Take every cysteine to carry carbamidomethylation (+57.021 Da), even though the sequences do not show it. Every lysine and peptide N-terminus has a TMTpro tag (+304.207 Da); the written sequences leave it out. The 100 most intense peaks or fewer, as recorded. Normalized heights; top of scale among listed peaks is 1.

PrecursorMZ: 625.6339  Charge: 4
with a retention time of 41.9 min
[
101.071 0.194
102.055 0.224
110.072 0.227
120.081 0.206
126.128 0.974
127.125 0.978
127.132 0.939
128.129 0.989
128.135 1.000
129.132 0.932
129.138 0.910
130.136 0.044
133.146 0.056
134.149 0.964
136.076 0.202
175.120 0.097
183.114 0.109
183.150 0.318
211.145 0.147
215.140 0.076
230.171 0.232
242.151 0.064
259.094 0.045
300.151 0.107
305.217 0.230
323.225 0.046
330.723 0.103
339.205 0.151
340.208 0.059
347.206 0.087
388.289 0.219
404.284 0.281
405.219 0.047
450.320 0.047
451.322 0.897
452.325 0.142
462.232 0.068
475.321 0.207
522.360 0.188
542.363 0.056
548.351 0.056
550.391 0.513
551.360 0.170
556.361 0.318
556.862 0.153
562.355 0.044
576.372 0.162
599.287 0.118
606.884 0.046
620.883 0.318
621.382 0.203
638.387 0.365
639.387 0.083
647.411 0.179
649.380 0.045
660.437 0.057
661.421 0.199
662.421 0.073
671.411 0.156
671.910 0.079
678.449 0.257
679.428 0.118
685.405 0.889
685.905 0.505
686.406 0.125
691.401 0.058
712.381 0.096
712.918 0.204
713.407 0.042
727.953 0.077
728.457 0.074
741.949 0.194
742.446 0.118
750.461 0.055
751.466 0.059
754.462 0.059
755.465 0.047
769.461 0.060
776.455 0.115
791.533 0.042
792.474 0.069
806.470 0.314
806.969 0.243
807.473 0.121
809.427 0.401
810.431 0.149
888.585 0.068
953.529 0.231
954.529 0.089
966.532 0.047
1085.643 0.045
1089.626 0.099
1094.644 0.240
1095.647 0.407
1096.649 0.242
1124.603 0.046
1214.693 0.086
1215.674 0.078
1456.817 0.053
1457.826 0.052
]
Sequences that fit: {"VFQKEEIEPLQVK": 0.99}
Modified residues: only the fixed ones
Molecular formula: C97[13C]21H194N20[15N]6O31
Monoisotopic mass: 2498.4930 Da
Mass error: +5.4 ppm
Cleavages seen: 10 of 12
Source protein: Dystonin (Dst, Q91ZU6)
Taxon: Mus musculus
Observed mass: 2498.506 Da
Residues the ladder does not order: F2-K4
Fragment assignments:
m/z 101.071: imm. Q
m/z 102.055: imm. E
m/z 120.081: imm. F
m/z 126.128: tag reporter
m/z 127.125: tag reporter
m/z 127.132: tag reporter
m/z 128.129: tag reporter
m/z 128.135: tag reporter
m/z 129.132: tag reporter
m/z 129.138: tag reporter
m/z 130.136: tag reporter
m/z 133.146: tag reporter
m/z 134.149: tag reporter
m/z 305.217: tag ion
m/z 339.205: int. PLQ
m/z 340.208: int. PLQ isotope
m/z 404.284: b1+
m/z 451.322: y1+
m/z 452.325: y1+ isotope
m/z 550.391: y2+
m/z 556.361: b4++
m/z 556.862: b4++ isotope
m/z 620.883: b5++
m/z 621.382: b5++ isotope
m/z 660.437: y3-H2O+
m/z 661.421: y3-NH3+
m/z 662.421: y3-NH3+ isotope
m/z 678.449: y3+
m/z 685.405: b6++
m/z 685.905: b6++ isotope
m/z 686.406: b6++ 2nd isotope
m/z 691.401: int. KEE
m/z 741.949: b7++
m/z 742.446: b7++ isotope
m/z 791.533: y4+
m/z 806.470: b8++
m/z 806.969: b8++ isotope
m/z 807.473: b8++ 2nd isotope
m/z 888.585: y5+
Probable co-eluting peptide: GLYLSDIPLHDATR [z=3] - y1+ 175.120, y3+ 347.206, y4+ 462.232, b2+ 475.321, y5+ 599.287, b3+ 638.387, y6+ 712.381, b4+ 751.466, y7+ 809.427, b6+ 953.529

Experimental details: Sample source (organism): Mus musculus. Sample details: material: medial prefrontal cortex. Proteolysis: trypsin. Instrument used: Orbitrap Fusion Lumos.